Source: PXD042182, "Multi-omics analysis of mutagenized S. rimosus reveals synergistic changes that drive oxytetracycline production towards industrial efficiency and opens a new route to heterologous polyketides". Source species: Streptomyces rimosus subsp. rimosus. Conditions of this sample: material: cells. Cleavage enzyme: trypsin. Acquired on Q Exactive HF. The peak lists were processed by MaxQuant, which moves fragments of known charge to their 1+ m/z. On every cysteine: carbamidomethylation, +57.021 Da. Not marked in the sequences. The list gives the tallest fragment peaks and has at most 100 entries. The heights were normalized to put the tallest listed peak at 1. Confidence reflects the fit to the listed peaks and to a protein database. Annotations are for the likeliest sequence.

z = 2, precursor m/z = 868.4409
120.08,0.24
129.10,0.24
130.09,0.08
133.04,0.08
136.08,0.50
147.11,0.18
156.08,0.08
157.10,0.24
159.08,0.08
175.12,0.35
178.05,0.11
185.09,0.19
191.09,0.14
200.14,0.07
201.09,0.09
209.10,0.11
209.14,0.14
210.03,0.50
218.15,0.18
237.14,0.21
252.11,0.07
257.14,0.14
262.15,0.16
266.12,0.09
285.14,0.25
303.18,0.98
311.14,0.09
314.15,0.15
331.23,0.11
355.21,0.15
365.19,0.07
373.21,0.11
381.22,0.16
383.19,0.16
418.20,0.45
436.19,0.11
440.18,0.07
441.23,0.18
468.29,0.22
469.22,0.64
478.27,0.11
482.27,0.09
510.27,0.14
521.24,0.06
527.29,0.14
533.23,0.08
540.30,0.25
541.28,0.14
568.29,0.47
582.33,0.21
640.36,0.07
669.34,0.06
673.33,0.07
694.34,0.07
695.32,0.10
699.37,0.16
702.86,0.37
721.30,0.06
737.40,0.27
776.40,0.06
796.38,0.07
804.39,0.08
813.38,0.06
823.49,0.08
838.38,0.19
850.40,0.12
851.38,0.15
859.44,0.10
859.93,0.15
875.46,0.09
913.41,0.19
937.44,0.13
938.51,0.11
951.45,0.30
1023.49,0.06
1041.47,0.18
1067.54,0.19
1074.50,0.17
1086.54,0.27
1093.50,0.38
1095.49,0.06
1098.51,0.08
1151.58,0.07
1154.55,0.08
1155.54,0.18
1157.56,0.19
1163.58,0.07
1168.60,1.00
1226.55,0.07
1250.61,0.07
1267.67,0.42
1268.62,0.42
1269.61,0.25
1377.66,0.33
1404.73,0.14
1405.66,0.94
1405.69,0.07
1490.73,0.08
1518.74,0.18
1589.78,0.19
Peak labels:
y1	147.11
y2	218.15
y3	331.23
y4	468.29
y5	582.33
y7	823.49
y8	938.51
y9	1067.54
y10	1168.60
y11	1267.67
y12	1404.73
y12²⁺	702.86
y13²⁺	776.40
b2	185.09
b4	469.22
b5	568.29
b6	669.34
b8	913.41
b9	1041.47
b9²⁺	521.24
b10	1154.55
b12	1405.66
b13	1518.74
b14	1589.78
y1-H2O	129.10
y1-NH3	130.09
y2-H2O	200.14
y10-NH3	1151.58
y11-NH3	1250.61
y12-NH3²⁺	694.34
b3-H2O	314.15
a2	157.10
a4	441.23
a5	540.30
a12	1377.66
precursor-H2O²⁺	859.44
precursor-NH3²⁺	859.93
internal INH	365.19
immonium F	120.08
Proposed sequence: SPFHVTEDQINHIAK (99%)
Chemical formula: C77H118N22O24 | Calculated mass: 1734.8689 Da | Backbone bonds with an ion: 13 of 14 | Protein's organism: Streptomyces rimosus | Precursor neutral mass: 1734.867 Da | Order not shown by the fragments: S1-P2